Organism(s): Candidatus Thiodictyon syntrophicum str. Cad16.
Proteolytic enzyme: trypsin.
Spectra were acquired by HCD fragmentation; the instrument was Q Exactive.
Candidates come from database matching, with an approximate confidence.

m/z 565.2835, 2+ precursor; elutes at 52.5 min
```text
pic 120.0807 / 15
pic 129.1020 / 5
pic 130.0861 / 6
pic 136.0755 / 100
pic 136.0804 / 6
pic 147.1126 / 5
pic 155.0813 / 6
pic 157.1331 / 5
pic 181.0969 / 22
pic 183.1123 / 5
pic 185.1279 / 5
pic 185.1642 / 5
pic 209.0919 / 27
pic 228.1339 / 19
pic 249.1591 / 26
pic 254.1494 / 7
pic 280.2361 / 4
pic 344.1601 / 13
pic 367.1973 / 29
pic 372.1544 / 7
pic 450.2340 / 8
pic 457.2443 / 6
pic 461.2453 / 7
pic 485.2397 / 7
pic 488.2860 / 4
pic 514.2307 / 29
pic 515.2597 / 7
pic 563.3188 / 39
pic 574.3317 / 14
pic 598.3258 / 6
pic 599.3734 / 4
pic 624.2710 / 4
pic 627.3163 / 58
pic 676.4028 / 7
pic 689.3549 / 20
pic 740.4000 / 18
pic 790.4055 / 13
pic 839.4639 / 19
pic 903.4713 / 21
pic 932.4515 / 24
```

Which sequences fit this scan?
EPYLLM[Oxidation]GYK (prob. 0.99)

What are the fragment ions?
136.0755: imm. Y | 627.3163: y5 | 563.3188: y5-CH4SO | 514.2307: y4 | 367.1973: y3 | 209.0919: b2-H2O | 903.4713: y7 | 839.4639: y7-CH4SO | 740.4000: y6 | 450.2340: y4-CH4SO | 372.1544: b3-H2O | 676.4028: y6-CH4SO | 485.2397: b4-H2O | 130.0861: y1-NH3 | 598.3258: b5-H2O | 147.1126: y1 | 129.1020: y1-H2O

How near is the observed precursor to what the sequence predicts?
Calculated m/z: 565.2835; error: -0.1 ppm.

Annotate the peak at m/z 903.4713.
The ion at m/z 903.4713 is y7, corresponding to the last 7 residues (YLLMGYK), charge 1+.

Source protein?
Peptidase M16 (THSYN_19610, A0A2K8UBG6), residues 269 to 277.

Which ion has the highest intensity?
You are looking at imm. Y at m/z 136.0755, which corresponds to the immonium ion of tyrosine.